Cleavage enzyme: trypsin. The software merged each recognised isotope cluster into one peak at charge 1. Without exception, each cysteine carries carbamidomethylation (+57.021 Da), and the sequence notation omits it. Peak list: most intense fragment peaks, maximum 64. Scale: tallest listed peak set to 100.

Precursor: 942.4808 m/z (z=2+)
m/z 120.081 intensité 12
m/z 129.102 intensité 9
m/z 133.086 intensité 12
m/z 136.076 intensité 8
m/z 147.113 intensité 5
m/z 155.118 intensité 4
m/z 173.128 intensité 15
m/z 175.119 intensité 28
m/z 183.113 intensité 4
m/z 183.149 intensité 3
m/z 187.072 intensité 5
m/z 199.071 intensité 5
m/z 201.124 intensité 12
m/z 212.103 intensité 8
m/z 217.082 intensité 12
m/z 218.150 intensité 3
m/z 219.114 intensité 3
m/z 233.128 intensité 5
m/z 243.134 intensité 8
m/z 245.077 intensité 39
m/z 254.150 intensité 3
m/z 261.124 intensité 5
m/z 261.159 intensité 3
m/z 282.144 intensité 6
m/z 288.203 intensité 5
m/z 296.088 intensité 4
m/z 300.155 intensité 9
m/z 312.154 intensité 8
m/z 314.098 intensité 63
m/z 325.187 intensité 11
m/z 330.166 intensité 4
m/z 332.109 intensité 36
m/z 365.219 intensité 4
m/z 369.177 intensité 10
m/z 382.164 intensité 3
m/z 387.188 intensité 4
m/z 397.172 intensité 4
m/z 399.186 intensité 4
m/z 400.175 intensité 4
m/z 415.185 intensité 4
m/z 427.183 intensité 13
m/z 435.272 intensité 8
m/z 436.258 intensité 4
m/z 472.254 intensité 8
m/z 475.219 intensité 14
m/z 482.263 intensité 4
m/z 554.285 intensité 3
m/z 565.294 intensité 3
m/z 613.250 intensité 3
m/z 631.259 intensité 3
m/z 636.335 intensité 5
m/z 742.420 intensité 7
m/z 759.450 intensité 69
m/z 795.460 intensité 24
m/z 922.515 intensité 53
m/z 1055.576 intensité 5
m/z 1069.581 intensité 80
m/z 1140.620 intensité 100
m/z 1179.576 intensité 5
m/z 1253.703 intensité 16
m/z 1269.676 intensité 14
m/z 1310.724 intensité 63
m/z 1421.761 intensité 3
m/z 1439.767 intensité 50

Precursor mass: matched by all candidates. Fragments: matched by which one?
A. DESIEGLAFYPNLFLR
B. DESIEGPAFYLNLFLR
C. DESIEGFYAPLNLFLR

DESIEGLAFYPNLFLR, option A.

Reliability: firm
Labelled peaks: 175.119 (y1), 288.203 (y2), 435.272 (y3), 759.450 (y6), 922.515 (y7), 1069.581 (y8), 1140.620 (y9), 1253.703 (y10), 1310.724 (y11), 1439.767 (y12), 245.077 (b2), 332.109 (b3), 631.259 (b6), 742.420 (y6-17), 1421.761 (y12-18), 314.098 (b3-18), 427.183 (b4-18), 613.250 (b6-18), 217.082 (a2), 173.128 (int. SI-28), 183.113 (int. SI-18), 187.072 (int. EG), 201.124 (int. SI), 212.103 (int. PN), 219.114 (int. AF), 233.128 (int. YP-28), 243.134 (int. IE), 261.124 (int. YP), 261.159 (int. LF), 282.144 (int. IEG-18), 300.155 (int. IEG), 312.154 (int. ESI-18), 325.187 (int. PNL), 330.166 (int. ESI), 387.188 (int. SIEG), 472.254 (int. PNLF), 120.081 (F immonium), 136.076 (Y immonium)